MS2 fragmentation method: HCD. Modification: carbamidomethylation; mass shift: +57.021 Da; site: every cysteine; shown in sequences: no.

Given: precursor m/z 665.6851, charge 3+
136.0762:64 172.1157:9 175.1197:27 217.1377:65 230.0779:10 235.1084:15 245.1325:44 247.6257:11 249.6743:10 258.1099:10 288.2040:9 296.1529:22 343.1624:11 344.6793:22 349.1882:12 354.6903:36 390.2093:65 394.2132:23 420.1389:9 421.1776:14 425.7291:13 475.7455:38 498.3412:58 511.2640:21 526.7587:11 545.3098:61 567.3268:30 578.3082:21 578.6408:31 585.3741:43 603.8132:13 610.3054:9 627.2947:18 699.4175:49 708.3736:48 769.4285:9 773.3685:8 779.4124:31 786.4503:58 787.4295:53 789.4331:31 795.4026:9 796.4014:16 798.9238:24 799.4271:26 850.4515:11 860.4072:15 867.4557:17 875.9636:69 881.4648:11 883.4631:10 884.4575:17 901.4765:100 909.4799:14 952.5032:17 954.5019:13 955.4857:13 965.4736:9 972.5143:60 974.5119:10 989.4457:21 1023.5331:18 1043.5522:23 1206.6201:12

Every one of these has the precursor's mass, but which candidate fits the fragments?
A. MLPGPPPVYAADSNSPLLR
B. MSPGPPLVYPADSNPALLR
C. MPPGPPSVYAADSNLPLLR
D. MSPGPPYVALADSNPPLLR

MLPGPPPVYAADSNSPLLR, labeled A. Ion types: b and y; matched: 18 for A, 3 for B, 4 for C and 4 for D.

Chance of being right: 99%
Labelled peaks: 901.4765 = y_8, 875.9636 = y_17^2, 217.1377 = a_2, 136.0762 = immonium Y, 545.3098 = internal PGPPPV, 972.5143 = y_9, 786.4503 = y_7, 498.3412 = y_4, 699.4175 = y_6, 245.1325 = b_2, 585.3741 = y_5, 789.4331 = b_8, 175.1197 = y_1, 799.4271 = y_15^2+i, 798.9238 = y_15^2, 1043.5522 = y_10, 1023.5331 = b_10, 884.4575 = y_8-NH3, 867.4557 = y_17-NH3^2, 952.5032 = b_9, 235.1084 = internal YA, 603.8132 = y_11^2, 955.4857 = y_9-NH3, 954.5019 = y_9-H2O, 1206.6201 = y_11, 349.1882 = internal PGPP, 249.6743 = y_4^2, 258.1099 = internal AAD, 883.4631 = y_8-H2O, 769.4285 = y_7-NH3, 288.2040 = y_2